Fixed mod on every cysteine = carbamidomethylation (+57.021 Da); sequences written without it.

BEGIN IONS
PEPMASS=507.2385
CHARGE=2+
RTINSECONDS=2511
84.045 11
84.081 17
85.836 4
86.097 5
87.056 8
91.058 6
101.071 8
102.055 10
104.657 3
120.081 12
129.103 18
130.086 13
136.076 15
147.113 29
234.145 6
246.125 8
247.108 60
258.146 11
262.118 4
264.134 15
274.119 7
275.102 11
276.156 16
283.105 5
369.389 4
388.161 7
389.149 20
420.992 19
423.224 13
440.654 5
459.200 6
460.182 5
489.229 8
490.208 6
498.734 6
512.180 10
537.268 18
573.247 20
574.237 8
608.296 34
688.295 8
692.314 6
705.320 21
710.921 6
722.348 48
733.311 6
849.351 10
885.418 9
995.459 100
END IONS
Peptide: QYNANFEK (prob. 99%)
Chemical formula: C45H64N12O15
Monoisotopic mass: 1012.4614 Da
Precursor mass error: +1.0 ppm
Matched intensity: 54%
Cleavages seen: 6 of 7
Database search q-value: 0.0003
Peak identities:
84.045	Imm-E-H2O
84.081	Imm-K-NH3
87.056	Imm-N
101.071	a1
102.055	Imm-E
120.081	Imm-F
129.103	y1-H2O
130.086	y1-NH3
136.076	Imm-Y
147.113	y1
258.146	y2-H2O
262.118	internal NF
264.134	a2
274.119	b2-H2O
275.102	b2-NH3
276.156	y2
388.161	b3-H2O
389.149	b3-NH3
423.224	y3
459.200	b4-H2O
460.182	b4-NH3
537.268	y4
573.247	b5-H2O
705.320	y6-NH3
722.348	y6
849.351	b7-H2O
885.418	y7

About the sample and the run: The biological source of the sample is Salmonella enterica subsp. enterica serovar Typhimurium str. 14028S. Conditions of this sample: strain: 14028s (NCTC 12023); genotype: wild type; material: whole cell lysate; treatment: growth temperature 20 °C; medium: LB medium. The peptides come from proteins digested with trypsin. The peptides were measured on Q Exactive.